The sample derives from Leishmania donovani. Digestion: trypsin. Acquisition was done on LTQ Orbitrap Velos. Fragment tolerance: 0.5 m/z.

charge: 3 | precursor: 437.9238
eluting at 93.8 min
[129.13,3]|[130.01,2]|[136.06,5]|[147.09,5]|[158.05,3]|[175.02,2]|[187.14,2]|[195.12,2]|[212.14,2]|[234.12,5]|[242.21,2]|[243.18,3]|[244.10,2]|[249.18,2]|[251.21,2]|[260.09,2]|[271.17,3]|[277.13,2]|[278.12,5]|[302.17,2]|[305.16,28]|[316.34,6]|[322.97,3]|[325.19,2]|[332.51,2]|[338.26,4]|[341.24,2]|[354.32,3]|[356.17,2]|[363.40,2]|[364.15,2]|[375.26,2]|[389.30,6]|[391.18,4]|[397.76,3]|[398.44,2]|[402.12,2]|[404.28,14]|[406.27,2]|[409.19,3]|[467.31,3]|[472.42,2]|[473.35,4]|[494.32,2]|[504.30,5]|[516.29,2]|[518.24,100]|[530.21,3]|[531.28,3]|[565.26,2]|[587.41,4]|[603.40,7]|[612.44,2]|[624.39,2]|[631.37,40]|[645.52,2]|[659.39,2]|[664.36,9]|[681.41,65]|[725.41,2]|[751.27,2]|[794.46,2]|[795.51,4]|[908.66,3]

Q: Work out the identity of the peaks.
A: y1 = 147.09, y2 = 234.12, y3 = 305.16, y4 = 404.28, y5 = 518.24, y6 = 681.41, y6²⁺ = 341.24, b2 = 195.12, b6 = 631.37, b6²⁺ = 316.34, b9²⁺ = 504.30, y1-H2O = 129.13, y6-NH3 = 664.36, imm. Y = 136.06

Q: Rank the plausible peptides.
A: GHPLLIYNVASK
Estimated probability: 99%

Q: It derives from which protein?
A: Glutathione peroxidase (CGC20_4920, A0A504Y3G6), residues 39 to 50; the same sequence is also encoded elsewhere (other genes: 3).

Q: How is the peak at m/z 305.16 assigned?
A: m/z 305.16 is y3: the last 3 residues (ASK), charge 1+.

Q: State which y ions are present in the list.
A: y1, y2, y3, y4, y5 and y6.

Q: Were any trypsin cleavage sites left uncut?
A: Zero.